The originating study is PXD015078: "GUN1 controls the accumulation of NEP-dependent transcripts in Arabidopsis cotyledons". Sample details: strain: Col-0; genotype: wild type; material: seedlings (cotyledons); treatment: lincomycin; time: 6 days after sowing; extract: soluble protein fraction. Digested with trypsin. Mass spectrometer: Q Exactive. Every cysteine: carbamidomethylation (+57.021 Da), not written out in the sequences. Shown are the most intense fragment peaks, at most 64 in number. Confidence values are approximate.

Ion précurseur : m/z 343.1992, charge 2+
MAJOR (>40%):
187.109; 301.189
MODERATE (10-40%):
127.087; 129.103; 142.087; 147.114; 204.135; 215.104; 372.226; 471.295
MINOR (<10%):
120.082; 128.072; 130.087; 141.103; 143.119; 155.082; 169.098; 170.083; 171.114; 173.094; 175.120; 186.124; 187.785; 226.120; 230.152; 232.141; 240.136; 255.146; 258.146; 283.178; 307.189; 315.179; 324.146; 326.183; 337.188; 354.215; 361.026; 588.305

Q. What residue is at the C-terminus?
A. Residue: lysine (K).

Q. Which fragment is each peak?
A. y1 +K = 147.114, y2 +G = 204.135, y3 +P = 301.189, y4 +A = 372.226, y5 +V = 471.295, b2 +DV = 215.104, y1-H2O = 129.103, y1-NH3 = 130.087, y2-H2O = 186.124, y3-H2O = 283.178, y4-H2O = 354.215, a2 = 187.109, internal-PG-CO = 127.087, internal-AP-CO = 141.103, internal-VA-CO = 143.119, internal-PG = 155.082, internal-AP = 169.098, internal-VA = 171.114, internal-APG = 226.120

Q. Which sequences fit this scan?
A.
- DVVAPGK | confident, 99%

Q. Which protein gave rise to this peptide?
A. T-complex protein 1 subunit gamma (CCT3, Q84WV1), residues 222 to 228; number of other genes with the same peptide: 1.

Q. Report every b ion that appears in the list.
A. b2.

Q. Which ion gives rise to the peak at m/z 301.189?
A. At m/z 301.189: y3, corresponding to the last 3 residues (PGK), charge 1+.

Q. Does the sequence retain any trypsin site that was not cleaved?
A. Zero missed sites.